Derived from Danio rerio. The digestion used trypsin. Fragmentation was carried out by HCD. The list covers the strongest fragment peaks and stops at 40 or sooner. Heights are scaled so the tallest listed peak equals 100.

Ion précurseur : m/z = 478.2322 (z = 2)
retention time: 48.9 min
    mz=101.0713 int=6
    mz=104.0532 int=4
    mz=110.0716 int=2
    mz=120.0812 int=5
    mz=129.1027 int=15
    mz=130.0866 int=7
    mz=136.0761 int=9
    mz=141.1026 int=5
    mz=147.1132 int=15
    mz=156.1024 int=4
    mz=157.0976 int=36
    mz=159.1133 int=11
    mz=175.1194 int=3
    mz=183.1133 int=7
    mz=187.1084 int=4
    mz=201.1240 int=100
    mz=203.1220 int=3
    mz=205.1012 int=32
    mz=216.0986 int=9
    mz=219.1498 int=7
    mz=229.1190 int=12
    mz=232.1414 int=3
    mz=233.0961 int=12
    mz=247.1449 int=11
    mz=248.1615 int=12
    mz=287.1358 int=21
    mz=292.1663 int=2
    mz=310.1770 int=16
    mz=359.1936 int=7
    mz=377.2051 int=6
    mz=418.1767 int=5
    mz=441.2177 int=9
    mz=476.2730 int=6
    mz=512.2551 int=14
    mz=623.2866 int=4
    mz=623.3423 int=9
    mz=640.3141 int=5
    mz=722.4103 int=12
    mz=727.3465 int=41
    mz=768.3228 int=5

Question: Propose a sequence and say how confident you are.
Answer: DLSQAMYK (0.99)

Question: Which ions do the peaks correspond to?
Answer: 101.0713 = immonium Q, 104.0532 = immonium M, 129.1027 = y1-18, 130.0866 = y1-17, 136.0761 = immonium Y, 147.1132 = y1, 201.1240 = a2, 216.0986 = int SQ, 229.1190 = b2, 287.1358 = int SQA, 292.1663 = y2-18, 310.1770 = y2, 418.1767 = int SQAM, 441.2177 = y3, 512.2551 = y4, 623.2866 = y5-17, 640.3141 = y5, 727.3465 = y6
Probably co-isolated: TMVFVETK/2 at m/z 477.75, with 233.0961 = b2, 248.1615 = y2, 377.2051 = y3, 476.2730 = y4, 623.3423 = y5, 722.4103 = y6